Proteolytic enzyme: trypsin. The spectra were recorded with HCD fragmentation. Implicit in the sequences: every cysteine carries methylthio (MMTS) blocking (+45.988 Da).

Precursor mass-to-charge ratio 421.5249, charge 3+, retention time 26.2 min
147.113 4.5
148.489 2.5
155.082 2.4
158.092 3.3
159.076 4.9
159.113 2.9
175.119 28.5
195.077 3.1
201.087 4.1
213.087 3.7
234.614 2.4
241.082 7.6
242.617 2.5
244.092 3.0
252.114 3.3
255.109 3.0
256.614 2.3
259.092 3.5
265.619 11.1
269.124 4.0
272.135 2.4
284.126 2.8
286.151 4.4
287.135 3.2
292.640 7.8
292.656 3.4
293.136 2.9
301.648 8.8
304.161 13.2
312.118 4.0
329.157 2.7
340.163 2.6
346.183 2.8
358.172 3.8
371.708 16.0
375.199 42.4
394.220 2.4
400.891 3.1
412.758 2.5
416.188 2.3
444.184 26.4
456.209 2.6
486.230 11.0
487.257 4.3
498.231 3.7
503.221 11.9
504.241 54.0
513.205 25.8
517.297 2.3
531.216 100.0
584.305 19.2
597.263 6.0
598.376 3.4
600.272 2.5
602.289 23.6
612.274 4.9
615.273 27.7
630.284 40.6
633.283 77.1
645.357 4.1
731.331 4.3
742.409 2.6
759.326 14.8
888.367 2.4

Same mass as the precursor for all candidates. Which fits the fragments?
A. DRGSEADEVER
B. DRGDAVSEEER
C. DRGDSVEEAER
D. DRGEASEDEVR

Answer: C, DRGDSVEEAER. b and y ions matched in the spectrum: 5 for A, 5 for B, 12 for C and 3 for D.

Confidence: secure, 99%
Ions assigned:
* 158.092 = y1-NH3
* 175.119 = y1
* 201.087 = internal EA
* 241.082 = internal EE-H2O
* 255.109 = b2-NH3
* 259.092 = internal EE
* 272.135 = b2
* 286.151 = y2-H2O
* 287.135 = y2-NH3
* 304.161 = y2
* 329.157 = b3
* 358.172 = y3-NH3
* 375.199 = y3
* 416.188 = a4
* 444.184 = b4
* 486.230 = y4-H2O
* 503.221 = a5
* 504.241 = y4
* 513.205 = b5-H2O
* 531.216 = b5
* 602.289 = a6
* 612.274 = b6-H2O
* 615.273 = y5-H2O
* 630.284 = b6
* 633.283 = y5
* 731.331 = a7
* 759.326 = b7
* 888.367 = b8
Looks chimeric with: TPQEGALK (2+, m/z 422.23): y1 147.113, b4 456.209, y5 517.297, y6 645.357, y7 742.409